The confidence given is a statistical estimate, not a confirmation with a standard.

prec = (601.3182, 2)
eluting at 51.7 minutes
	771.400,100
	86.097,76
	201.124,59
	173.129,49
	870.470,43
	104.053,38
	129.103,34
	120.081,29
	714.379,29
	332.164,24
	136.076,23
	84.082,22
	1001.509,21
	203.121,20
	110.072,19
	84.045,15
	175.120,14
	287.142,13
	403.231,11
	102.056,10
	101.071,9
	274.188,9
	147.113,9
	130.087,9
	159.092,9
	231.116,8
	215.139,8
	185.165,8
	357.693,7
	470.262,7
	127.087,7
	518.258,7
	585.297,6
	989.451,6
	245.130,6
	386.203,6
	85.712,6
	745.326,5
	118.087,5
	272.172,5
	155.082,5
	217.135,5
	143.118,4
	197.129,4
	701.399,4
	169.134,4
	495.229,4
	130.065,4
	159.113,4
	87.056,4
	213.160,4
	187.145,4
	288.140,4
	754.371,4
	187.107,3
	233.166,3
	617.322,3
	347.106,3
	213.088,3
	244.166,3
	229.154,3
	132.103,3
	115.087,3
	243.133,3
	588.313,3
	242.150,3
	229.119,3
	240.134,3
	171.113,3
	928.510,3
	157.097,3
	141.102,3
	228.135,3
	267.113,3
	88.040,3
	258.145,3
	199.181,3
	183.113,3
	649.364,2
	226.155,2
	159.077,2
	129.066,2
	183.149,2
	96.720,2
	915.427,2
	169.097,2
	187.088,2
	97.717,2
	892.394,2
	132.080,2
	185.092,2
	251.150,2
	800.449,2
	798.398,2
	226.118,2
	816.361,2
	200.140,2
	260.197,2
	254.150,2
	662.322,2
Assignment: SLMVGPVDEVR
Probability: 0.99
Modifications: none
Molecular formula: C51H88N14O17S
Calculated monoisotopic mass: 1200.6173 Da
Error: +3.8 ppm
Bond coverage: 9 of 10
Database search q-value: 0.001
Protein: Cathepsin D (CTSD, P07339)
Residues: 299-309
Measured neutral mass: 1200.622 Da
Residues the ladder does not order: S1-L2
Ion assignments:
| m/z | ion |
|---|---|
| 84.045 | Imm-E-H2O |
| 86.097 | Imm-L/I |
| 88.040 | Imm-D |
| 102.056 | Imm-E |
| 104.053 | Imm-M |
| 127.087 | int GP-CO |
| 129.103 | int VG-CO |
| 155.082 | int GP |
| 157.097 | int VG |
| 169.134 | int PV-CO |
| 173.129 | a(2) |
| 175.120 | y(1) |
| 183.113 | b(2)-H2O |
| 197.129 | int PV |
| 201.124 | b(2) |
| 203.121 | int MV-CO |
| 217.135 | int LM-CO |
| 229.119 | int EV |
| 231.116 | int MV |
| 245.130 | int LM |
| 254.150 | int VGP |
| 274.188 | y(2) |
| 288.140 | int MVG |
| 332.164 | b(3) |
| 357.693 | y(6) 2+ |
| 386.203 | y(7) 2+ |
| 403.231 | y(3) |
| 518.258 | y(4) |
| 617.322 | y(5) |
| 714.379 | y(6) |
| 754.371 | y(7)-NH3 |
| 771.400 | y(7) |
| 870.470 | y(8) |
| 1001.509 | y(9) |

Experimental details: Taxon: Homo sapiens. Proteins were cut into peptides with trypsin. The instrument in this experiment was Q Exactive; ions were fragmented by HCD.